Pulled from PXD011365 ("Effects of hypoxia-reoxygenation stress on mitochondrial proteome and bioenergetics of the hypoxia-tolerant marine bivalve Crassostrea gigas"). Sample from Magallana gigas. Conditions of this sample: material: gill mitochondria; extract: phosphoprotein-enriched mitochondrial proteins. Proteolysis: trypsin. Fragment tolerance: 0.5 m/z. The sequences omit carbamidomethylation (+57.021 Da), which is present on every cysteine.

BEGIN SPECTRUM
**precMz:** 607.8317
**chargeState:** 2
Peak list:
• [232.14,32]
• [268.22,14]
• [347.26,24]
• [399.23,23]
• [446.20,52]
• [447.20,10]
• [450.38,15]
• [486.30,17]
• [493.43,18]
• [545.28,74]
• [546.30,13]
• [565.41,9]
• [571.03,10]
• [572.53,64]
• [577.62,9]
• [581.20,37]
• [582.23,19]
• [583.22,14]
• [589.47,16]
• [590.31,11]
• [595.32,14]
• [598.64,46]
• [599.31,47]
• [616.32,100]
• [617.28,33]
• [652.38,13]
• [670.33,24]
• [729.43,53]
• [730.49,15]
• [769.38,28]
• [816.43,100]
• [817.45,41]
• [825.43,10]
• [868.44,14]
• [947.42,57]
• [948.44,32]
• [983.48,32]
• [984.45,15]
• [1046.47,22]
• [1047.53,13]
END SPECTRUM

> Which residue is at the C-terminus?
Arginine, R.

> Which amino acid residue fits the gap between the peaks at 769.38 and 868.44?
The separation is 99.06, consistent with valine (V) at residue mass 99.07.

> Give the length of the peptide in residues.
It has 12 residues.

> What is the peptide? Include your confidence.
APVMSIAVVDGR [99%]

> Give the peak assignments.
232.14 (y2); 268.22 (b3); 347.26 (y3); 399.23 (b4); 446.20 (y4); 447.20 (y4 M+1); 486.30 (b5); 545.28 (y5); 546.30 (y5 M+1); 572.53 (y11^2); 598.64 (p-H2O^2); 616.32 (y6); 617.28 (y6 M+1); 652.38 (b7-H2O); 670.33 (b7); 729.43 (y7); 730.49 (y7 M+1); 769.38 (b8); 816.43 (y8); 817.45 (y8 M+1); 868.44 (b9); 947.42 (y9); 948.44 (y9 M+1); 983.48 (b10); 984.45 (b10 M+1); 1046.47 (y10); 1047.53 (y10 M+1)